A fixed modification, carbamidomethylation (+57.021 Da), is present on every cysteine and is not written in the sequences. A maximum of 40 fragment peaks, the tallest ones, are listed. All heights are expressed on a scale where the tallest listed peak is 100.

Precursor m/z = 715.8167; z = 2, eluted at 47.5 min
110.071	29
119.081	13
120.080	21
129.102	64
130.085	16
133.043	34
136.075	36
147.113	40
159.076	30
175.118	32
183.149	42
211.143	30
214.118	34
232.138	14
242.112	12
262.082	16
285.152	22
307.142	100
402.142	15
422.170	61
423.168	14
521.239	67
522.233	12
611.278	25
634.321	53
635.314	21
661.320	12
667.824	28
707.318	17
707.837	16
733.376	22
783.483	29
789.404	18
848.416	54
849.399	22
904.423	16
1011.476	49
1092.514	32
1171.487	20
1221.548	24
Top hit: TGTCYDVIVDCK [0.99]
Modified residues: only the fixed ones; Elemental formula: C59H95N15O22S2; Precursor mass error: -2.0 ppm; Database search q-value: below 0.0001; Precursor neutral mass: 1429.619 Da; Order not fixed by the main ion series: T1-G2, T3-C4, D6-V7
Explained peaks: y1-H2O (129.102) | y1-NH3 (130.085) | Imm-C(cam) (133.043) | Imm-Y (136.075) | y1 (147.113) | b2 (159.076) | b3-H2O (242.112) | y2 (307.142) | b4-H2O (402.142) | y3 (422.170) | y4 (521.239) | y5 (634.321) | y7 (848.416) | y8 (1011.476)

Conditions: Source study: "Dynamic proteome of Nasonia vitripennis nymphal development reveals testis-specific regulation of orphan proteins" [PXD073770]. Species of origin: Nasonia vitripennis. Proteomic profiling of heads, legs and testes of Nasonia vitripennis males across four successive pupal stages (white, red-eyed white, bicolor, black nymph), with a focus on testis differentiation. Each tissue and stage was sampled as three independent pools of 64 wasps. The digest was prepared with trypsin. Data were collected on Q Exactive HF.